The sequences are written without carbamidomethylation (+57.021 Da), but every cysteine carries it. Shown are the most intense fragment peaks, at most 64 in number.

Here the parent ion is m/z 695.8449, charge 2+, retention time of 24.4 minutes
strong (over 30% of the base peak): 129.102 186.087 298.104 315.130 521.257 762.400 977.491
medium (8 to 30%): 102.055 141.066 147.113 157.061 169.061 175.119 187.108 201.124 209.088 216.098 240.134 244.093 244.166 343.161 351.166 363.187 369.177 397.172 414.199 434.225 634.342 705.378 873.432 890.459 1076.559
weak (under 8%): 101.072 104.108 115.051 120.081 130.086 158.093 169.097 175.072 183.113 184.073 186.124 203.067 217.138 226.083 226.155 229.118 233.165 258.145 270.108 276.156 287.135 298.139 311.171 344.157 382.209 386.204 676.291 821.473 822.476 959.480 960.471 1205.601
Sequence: ANEVSQGALSASEK (99%)
PTMs: none
Formula: C56H95N17O24
Theoretical neutral mass: 1389.6736 Da
Precursor mass error: +1.2 ppm
Matched intensity: 79%
Bonds covered: 12 of 13
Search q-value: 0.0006
Observed mass: 1389.675 Da
Peak identities: 101.07 = Q immonium, 102.06 = E immonium, 129.10 = y1-H2O, 130.09 = y1-NH3, 147.11 = y1, 158.09 = a2, 169.06 = b2-NH3, 169.10 = int. VS-H2O, 183.11 = int. LS-H2O, 186.09 = b2, 187.11 = int. VS, 201.12 = int. LS, 216.10 = int. SQ, 226.08 = int. NE-H2O, 229.12 = int. EV, 244.09 = int. NE, 258.15 = y2-H2O, 276.16 = y2, 287.14 = a3, 298.10 = b3-NH3, 315.13 = b3, 343.16 = int. NEV, 344.16 = int. SQGA, 363.19 = y3, 386.20 = a4, 397.17 = b4-NH3, 414.20 = b4, 434.23 = y4, 521.26 = y5, 634.34 = y6, 705.38 = y7, 762.40 = y8, 873.43 = y9-NH3, 890.46 = y9, 959.48 = y10-H2O, 960.47 = y10-NH3, 977.49 = y10, 1076.56 = y11, 1205.60 = y12

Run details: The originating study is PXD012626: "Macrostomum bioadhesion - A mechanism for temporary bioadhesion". This one is from Macrostomum lignano. The study identifies the proteins behind temporary adhesion in the flatworm Macrostomum lignano. Adhesive footprints from intact and tail-amputated worms, deglycosylated tail tissue, and lectin PNA pull-downs with blocked-lectin controls were analysed by LC-MS/MS after digestion with different proteases. The sample: strain: DV1. Protease used: trypsin. The fragmentation method was HCD, and the measurements were made on Q Exactive.